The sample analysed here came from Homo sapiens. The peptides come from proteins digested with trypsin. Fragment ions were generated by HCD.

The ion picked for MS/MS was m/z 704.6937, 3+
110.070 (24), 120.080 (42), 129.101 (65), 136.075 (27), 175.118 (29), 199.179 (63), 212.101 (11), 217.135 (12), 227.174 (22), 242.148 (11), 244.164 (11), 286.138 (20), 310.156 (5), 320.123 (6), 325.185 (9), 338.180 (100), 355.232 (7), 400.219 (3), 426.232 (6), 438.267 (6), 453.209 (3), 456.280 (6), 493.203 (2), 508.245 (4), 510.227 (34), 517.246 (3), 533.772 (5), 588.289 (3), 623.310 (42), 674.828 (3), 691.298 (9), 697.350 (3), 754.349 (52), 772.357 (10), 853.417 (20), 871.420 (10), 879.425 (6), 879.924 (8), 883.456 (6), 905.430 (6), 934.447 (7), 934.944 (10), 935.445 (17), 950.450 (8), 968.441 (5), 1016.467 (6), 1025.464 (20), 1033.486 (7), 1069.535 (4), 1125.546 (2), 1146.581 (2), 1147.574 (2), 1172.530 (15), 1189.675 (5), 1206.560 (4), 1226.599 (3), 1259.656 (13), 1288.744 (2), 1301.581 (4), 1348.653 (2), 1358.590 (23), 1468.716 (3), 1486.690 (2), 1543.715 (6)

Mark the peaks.
120.080 -> Imm-F, 136.075 -> Imm-Y, 175.118 -> y1, 199.179 -> a2, 227.174 -> b2, 242.148 -> LQ internal, 286.138 -> LGD internal, 320.123 -> FGD internal, 338.180 -> y2, 355.232 -> b3, 400.219 -> QTIG internal, 438.267 -> b4-H2O, 453.209 -> y3, 456.280 -> b4, 493.203 -> y4-NH3, 510.227 -> y4, 623.310 -> y5, 754.349 -> y6, 772.357 -> y14^2+, 853.417 -> y7, 879.425 -> y16^2+, 879.924 -> y16^2+ iso1, 934.447 -> y17-H2O^2+, 934.944 -> y17-NH3^2+, 935.445 -> y17-NH3^2+ iso1, 968.441 -> y8, 1025.464 -> y9, 1172.530 -> y10, 1259.656 -> b12, 1301.581 -> y11, 1358.590 -> y12, 1486.690 -> y13, 1543.715 -> y14

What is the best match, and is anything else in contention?
LLQTIGKGEFGDVMLGDYR 99%